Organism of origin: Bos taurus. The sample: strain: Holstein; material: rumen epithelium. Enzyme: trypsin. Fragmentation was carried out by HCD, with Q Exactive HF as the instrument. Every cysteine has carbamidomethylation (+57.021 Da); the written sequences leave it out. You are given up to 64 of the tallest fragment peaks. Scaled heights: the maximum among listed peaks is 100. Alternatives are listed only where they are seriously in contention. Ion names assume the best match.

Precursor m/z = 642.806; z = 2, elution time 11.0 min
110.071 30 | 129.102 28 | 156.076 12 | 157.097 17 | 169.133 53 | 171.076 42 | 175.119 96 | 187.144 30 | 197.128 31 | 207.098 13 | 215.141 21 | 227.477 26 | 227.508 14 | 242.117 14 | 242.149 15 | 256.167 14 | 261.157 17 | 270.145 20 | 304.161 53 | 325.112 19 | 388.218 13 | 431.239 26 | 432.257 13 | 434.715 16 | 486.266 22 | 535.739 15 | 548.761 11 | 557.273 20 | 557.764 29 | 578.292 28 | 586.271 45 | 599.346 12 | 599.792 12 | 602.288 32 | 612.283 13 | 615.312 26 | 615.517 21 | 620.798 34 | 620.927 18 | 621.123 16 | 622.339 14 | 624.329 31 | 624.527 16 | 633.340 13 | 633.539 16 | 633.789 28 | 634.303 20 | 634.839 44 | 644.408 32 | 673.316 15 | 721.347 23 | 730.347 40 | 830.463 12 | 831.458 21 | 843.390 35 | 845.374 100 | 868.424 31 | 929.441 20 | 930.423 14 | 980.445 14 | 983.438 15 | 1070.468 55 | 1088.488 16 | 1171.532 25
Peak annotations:
m/z 175.119: y(1)
m/z 304.161: y(2)
m/z 432.257: y(3)
m/z 634.303: y(5)
m/z 721.347: y(6)
m/z 868.424: y(7)
m/z 434.715: y(7)++
m/z 983.438: y(8)
m/z 1070.468: y(9)
m/z 535.739: y(9)++
m/z 1171.532: y(10)
m/z 586.271: y(10)++
m/z 215.141: b(2)
m/z 197.128: b(2)-H2O
m/z 187.144: a(2)
Peptide: ITSDFSSDKER 0.99
Molecular formula: C53H85N15O22
Matched intensity: 30%
Bonds covered: 9 of 10
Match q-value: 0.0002
Organism: Bos taurus
Order not shown by the fragments: S7-D8